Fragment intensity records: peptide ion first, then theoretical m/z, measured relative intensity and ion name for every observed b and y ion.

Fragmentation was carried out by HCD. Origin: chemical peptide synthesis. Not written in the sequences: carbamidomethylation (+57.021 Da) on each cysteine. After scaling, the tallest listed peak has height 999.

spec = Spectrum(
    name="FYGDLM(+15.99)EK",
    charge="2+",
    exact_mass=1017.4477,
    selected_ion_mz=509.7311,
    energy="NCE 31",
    peaks={147.113: (30, "y1"), 276.155: (70, "y2"), 311.139: (90, "b2"), 368.160: (10, "b3"), 423.191: (100, "y3"), 436.197: (30, "y7 2+"), 536.275: (210, "y4"), 651.302: (60, "y5"), 708.323: (999, "y6"), 871.387: (280, "y7")}
)

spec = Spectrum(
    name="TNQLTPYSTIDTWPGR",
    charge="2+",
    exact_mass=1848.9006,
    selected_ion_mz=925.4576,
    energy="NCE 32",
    peaks={175.119: (20, "y1"), 216.098: (90, "b2"), 329.193: (160, "y3"), 344.156: (210, "b3"), 457.241: (70, "b4"), 515.273: (50, "y4"), 558.288: (50, "b5"), 616.320: (170, "y5"), 646.817: (20, "y11 2+"), 697.341: (10, "y12 2+"), 731.347: (50, "y6"), 844.431: (30, "y7"), 945.479: (40, "y8"), 1032.511: (90, "y9"), 1195.574: (40, "y10"), 1292.627: (999, "y11"), 1393.675: (260, "y12"), 1506.759: (90, "y13")}
)

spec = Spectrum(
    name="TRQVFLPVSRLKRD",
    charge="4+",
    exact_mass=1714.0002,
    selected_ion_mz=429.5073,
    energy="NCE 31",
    peaks={258.156: (20, "b2"), 324.198: (100, "y8 3+"), 386.215: (70, "b3"), 387.733: (40, "y6 2+"), 437.267: (90, "y7 2+"), 485.283: (210, "b4"), 485.793: (999, "y8 2+"), 531.325: (20, "y4"), 542.335: (120, "y9 2+"), 615.870: (50, "y10 2+"), 632.352: (260, "b5"), 745.436: (30, "b6")}
)

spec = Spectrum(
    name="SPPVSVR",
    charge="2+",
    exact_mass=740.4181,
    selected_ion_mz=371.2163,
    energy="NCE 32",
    peaks={175.119: (410, "y1"), 185.092: (110, "b2"), 274.187: (20, "y2"), 279.174: (60, "y5 2+"), 327.700: (80, "y6 2+"), 361.219: (100, "y3"), 460.288: (120, "y4"), 557.341: (999, "y5"), 654.393: (20, "y6")}
)

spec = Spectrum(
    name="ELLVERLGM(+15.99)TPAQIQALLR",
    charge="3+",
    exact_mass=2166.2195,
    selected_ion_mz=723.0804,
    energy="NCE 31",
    peaks={175.119: (200, "y1"), 243.134: (999, "b2"), 288.203: (158, "y2"), 356.218: (473, "b3"), 401.287: (105, "y3"), 472.324: (305, "y4"), 505.311: (358, "y9 2+"), 529.289: (32, "b9 2+"), 555.835: (63, "y10 2+"), 600.383: (641, "y5"), 713.467: (631, "y6"), 740.430: (74, "b6"), 792.456: (200, "y14 2+"), 841.525: (421, "y7"), 848.459: (105, "b15 2+"), 853.514: (74, "b7"), 856.977: (610, "y15 2+"), 906.512: (736, "y16 2+"), 910.536: (74, "b8"), 912.562: (358, "y8"), 963.054: (831, "y17 2+"), 1009.615: (620, "y9"), 1057.571: (63, "b9"), 1110.663: (84, "y10"), 1158.619: (147, "b10"), 1326.709: (63, "b12")}
)

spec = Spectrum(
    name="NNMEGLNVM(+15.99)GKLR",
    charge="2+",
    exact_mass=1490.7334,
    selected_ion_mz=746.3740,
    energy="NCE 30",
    peaks={175.119: (219, "y1"), 229.093: (999, "b2"), 288.203: (156, "y2"), 360.134: (437, "b3"), 473.319: (187, "y4"), 489.176: (125, "b4"), 502.289: (156, "y9 2+"), 546.198: (62, "b5"), 566.811: (94, "y10 2+"), 620.355: (219, "y5"), 632.331: (250, "y11 2+"), 659.282: (62, "b6"), 689.352: (156, "y12 2+"), 719.423: (156, "y6"), 833.466: (437, "y7"), 946.550: (125, "y8"), 1003.572: (749, "y9"), 1132.614: (593, "y10"), 1263.655: (250, "y11")}
)

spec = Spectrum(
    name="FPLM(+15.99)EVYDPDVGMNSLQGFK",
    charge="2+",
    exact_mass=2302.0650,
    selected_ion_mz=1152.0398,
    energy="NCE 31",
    peaks={147.113: (30, "y1"), 245.128: (180, "b2"), 294.181: (100, "y2"), 351.203: (170, "y3"), 358.213: (90, "b3"), 479.261: (120, "y4"), 505.248: (120, "b4"), 592.345: (70, "y5"), 634.291: (150, "b5"), 679.377: (90, "y6"), 733.359: (200, "b6"), 793.420: (100, "y7"), 896.422: (70, "b7"), 924.461: (60, "y8"), 981.482: (280, "y9"), 1011.449: (230, "b8"), 1078.506: (30, "y19 2+"), 1080.551: (270, "y10"), 1195.578: (70, "y11"), 1223.529: (30, "b10"), 1292.630: (999, "y12"), 1322.597: (30, "b11"), 1379.619: (50, "b12"), 1407.657: (200, "y13"), 1570.721: (260, "y14"), 1669.789: (80, "y15"), 1798.832: (50, "y16")}
)

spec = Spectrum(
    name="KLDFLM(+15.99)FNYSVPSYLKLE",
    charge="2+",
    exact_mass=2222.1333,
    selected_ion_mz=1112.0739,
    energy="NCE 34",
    peaks={148.060: (44, "y1"), 242.186: (688, "b2"), 261.145: (111, "y2"), 357.213: (244, "b3"), 389.239: (999, "y3"), 502.324: (222, "y4"), 504.282: (133, "b4"), 594.792: (44, "b9 2+"), 617.366: (222, "b5"), 638.308: (67, "b10 2+"), 665.387: (67, "y5"), 752.419: (44, "y6"), 764.401: (155, "b6"), 849.472: (644, "y7"), 911.470: (89, "b7"), 948.540: (67, "y8"), 1025.512: (111, "b8"), 1035.572: (44, "y9"), 1038.547: (44, "b17 2+"), 1188.576: (111, "b9"), 1198.635: (22, "y10"), 1275.608: (133, "b10"), 1312.678: (67, "y11"), 1374.676: (178, "b11")}
)